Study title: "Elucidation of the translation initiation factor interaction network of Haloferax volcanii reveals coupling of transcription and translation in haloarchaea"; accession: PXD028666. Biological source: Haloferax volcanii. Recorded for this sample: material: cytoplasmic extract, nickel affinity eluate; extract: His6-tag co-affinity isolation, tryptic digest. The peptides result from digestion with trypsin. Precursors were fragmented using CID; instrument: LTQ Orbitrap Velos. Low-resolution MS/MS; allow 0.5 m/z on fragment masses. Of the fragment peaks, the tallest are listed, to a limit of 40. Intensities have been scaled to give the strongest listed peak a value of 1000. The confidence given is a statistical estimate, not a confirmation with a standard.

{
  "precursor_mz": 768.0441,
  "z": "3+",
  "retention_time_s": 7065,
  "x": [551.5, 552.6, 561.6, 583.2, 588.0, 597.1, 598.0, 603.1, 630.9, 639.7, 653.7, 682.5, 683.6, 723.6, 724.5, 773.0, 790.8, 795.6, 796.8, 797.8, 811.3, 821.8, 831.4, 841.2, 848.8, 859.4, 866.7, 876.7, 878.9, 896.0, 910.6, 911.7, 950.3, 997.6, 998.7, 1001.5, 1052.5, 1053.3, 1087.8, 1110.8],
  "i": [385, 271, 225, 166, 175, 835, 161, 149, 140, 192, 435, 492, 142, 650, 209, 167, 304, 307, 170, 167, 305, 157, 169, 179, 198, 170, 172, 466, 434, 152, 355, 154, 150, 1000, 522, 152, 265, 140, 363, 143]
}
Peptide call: KATGVEHPWDAISDLMFTQR
Conf.: 99%
Alternative assignments: none
Modifications: none
Formula: C102H156N28O31S
Intensity explained: 72%
Observed mass: 2301.110 Da
Ions assigned: y8 (997.6); b11^2 (597.1); b7 (723.6); y8 isotope (998.7); y5 (682.5); b16^2 (876.7); b12^2 (653.7); y4 (551.5); y19^2 (1087.8); y7 (910.6); y6 (795.6); b15^2 (811.3); y13^2 (790.8); y18^2 (1052.5); b10^2 (561.6); b7 isotope (724.5); b11-18^2 (588.0); y6 isotope (796.8); y7 isotope (911.7); y17^2 (1001.5); b17^2 (950.3); y9 (1110.8); y5 isotope (683.6)